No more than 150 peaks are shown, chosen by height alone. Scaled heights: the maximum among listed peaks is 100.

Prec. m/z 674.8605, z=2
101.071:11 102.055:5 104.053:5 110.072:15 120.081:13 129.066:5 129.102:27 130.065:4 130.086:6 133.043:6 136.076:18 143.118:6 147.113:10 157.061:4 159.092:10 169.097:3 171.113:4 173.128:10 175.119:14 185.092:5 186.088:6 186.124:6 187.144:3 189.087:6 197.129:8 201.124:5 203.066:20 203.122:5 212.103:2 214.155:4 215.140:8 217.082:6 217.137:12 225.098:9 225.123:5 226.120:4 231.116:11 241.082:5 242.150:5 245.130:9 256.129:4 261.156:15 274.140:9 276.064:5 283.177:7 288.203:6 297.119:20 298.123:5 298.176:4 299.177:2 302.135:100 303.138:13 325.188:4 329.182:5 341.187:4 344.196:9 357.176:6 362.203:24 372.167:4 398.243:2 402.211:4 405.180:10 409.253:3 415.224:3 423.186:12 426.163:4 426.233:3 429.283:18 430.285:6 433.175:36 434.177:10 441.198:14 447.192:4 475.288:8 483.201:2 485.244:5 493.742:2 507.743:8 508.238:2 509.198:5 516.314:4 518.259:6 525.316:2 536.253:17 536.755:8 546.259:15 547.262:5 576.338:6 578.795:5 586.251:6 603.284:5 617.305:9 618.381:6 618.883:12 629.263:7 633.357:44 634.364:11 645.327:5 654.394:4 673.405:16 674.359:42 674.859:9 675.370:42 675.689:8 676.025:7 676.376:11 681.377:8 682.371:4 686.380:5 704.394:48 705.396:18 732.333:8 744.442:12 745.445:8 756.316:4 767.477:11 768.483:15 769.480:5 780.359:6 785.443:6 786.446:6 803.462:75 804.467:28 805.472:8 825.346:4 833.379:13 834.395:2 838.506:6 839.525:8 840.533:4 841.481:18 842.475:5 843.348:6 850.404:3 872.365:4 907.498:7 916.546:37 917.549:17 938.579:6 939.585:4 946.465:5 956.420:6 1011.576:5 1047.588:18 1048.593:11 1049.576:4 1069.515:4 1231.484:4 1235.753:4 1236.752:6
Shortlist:
- SDVMIVAGTLTNK - 99%
Molecular formula: C57H101N15O20S
Theoretical neutral mass: 1347.7068 Da
Error: -0.3 ppm
Share of listed intensity explained: 49%
Backbone bonds with an ion: 11 of 12
Precursor neutral mass: 1347.706 Da
Peak assignments:
AG-CO internal 101.07
imm. M 104.05
AG internal 129.07
y1-H2O 129.10
y1-NH3 130.09
VA-CO internal 143.12
y1 147.11
VA internal 171.11
TL-CO internal 187.14
TL-H2O internal 197.13
b2 203.07
VM-CO internal 203.12
TL internal 215.14
MI-CO internal 217.14
VM internal 231.12
MI internal 245.13
y2 261.16
a3 274.14
b3 302.14
b3 isotope 303.14
LTN internal 329.18
y3-H2O 344.20
y3 362.20
a4 405.18
b4 433.18
b4 isotope 434.18
y4 475.29
b5 546.26
b5 isotope 547.26
y5 576.34
y6 633.36
y6 isotope 634.36
b6 645.33
prec^2 674.86
y7-H2O 686.38
y7 704.39
y7 isotope 705.40
y8 803.46
y8 isotope 804.47
y8 2nd isotope 805.47
y9 916.55
y9 isotope 917.55
y10 1047.59
y10 isotope 1048.59

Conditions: Organism: Homo sapiens. Fragmented by HCD.